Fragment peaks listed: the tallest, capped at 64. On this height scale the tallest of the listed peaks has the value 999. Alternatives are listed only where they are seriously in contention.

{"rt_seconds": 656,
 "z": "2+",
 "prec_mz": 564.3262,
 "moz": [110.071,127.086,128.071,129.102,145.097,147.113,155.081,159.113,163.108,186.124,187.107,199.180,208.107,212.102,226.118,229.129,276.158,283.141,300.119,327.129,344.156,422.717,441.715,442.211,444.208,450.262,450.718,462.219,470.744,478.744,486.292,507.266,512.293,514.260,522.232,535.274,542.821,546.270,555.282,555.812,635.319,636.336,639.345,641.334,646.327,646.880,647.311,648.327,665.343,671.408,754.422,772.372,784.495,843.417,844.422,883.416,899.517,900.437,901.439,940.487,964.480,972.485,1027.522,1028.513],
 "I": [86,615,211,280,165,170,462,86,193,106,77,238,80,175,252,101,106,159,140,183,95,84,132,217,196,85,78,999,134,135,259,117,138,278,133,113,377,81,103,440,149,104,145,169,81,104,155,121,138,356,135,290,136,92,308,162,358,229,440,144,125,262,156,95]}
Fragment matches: y1-H2O 129.102, y1 147.113, b2-NH3 212.102, b2 229.129, y2 276.158, b3-NH3 327.129, b3 344.156, y8^2 450.262, y4 486.292, b5 514.260, precursor-NH3^2 555.812, y6 671.408, y7 784.495, y8 899.517
Peptide call: GK[Carbamyl]DIGKPIEK
Posterior probability: 0.60
Close rivals: [Carbamyl]-GKDIGKPIEK, 0.30
Protein: Endothelial differentiation-related factor 1 (EDF1, O60869); Protein positions: 134-143; Protein's organism: Homo sapiens; Neutral mass: 1126.638 Da

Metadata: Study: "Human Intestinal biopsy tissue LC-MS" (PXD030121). The sample material stems from Homo sapiens. Sample details: material: colon biopsy tissue; clinical group: severe ulcerative colitis; treatment: none (no infliximab history). Digested with trypsin. Setup: Orbitrap Exploris 480, HCD.